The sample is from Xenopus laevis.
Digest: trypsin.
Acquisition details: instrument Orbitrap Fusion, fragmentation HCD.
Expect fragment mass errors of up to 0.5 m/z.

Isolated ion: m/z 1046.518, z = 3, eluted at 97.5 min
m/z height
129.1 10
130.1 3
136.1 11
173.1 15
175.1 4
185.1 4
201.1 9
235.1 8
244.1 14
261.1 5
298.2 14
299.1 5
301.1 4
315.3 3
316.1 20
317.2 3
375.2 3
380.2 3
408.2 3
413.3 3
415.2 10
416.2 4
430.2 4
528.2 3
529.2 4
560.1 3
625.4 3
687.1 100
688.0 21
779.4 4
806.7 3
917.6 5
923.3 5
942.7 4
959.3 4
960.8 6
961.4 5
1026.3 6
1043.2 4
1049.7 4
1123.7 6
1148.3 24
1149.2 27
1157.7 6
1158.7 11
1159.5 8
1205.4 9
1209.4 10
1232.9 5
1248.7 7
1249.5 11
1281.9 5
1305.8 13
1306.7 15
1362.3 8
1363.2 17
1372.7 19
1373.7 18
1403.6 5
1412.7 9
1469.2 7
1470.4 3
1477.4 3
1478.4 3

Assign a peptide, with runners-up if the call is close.
DSIVLNSNPFMSFTPDPRPEYNSQLIR
Certainty: confident

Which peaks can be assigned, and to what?
136.1 -> imm(Y) | 185.1 -> b(2)-H2O | 201.1 -> y(3)++ | 298.2 -> b(3)-H2O | 316.1 -> b(3) | 415.2 -> b(4) | 528.2 -> b(5) | 529.2 -> y(4) | 625.4 -> b(6)-NH3 | 687.1 -> y(11)++ | 960.8 -> y(16)++ | 1026.3 -> y(17)++ | 1049.7 -> b(19)-H2O++ | 1148.3 -> y(19)++ | 1205.4 -> y(20)++ | 1248.7 -> y(21)++ | 1362.3 -> y(23)++ | 1372.7 -> y(11) | 1373.7 -> y(11) iso1

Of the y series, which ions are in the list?
y3, y4, y11, y16, y17, y19, y20, y21 and y23.

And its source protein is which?
Carnitine O-palmitoyltransferase 2, mitochondrial (cpt2, Q7ZXE1), residues 127 to 153.